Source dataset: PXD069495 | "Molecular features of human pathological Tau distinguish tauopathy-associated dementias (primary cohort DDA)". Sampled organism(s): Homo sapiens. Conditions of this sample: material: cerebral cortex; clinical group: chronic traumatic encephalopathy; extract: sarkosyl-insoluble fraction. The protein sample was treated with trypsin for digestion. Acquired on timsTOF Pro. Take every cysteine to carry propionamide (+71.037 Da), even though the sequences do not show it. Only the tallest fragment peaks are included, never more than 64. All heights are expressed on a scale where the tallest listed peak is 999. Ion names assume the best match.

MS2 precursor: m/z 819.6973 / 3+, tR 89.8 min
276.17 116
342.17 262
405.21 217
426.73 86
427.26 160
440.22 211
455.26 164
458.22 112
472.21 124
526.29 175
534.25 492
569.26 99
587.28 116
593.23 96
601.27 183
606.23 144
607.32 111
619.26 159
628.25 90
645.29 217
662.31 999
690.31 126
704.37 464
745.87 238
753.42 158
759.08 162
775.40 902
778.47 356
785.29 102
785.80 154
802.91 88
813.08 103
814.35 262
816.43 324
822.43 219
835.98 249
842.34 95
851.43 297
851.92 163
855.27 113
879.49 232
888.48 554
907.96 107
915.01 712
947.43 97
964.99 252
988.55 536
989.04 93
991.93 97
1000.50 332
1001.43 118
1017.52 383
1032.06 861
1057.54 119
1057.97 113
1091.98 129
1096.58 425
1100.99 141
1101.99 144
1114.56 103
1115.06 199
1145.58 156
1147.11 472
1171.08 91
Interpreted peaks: 276.17 (y2) | 405.21 (y3) | 440.22 (b5-H2O) | 458.22 (b5) | 534.25 (y4) | 645.29 (y5-NH3) | 662.31 (y5) | 775.40 (y6) | 855.27 (b8) | 888.48 (y7) | 1000.50 (y8-NH3) | 1017.52 (y8) | 1145.58 (y9)
Putative IDs:
* DAASLESQLQDTQELLQEETR plus an iron(III) ion in place of three protons (+52.911 Da), site not determined, highly likely, 90%
Source protein: Myosin-10 (MYH10, P35580); Residues: 1309-1329; Protein's organism: Homo sapiens; Measured neutral mass: 2456.070 Da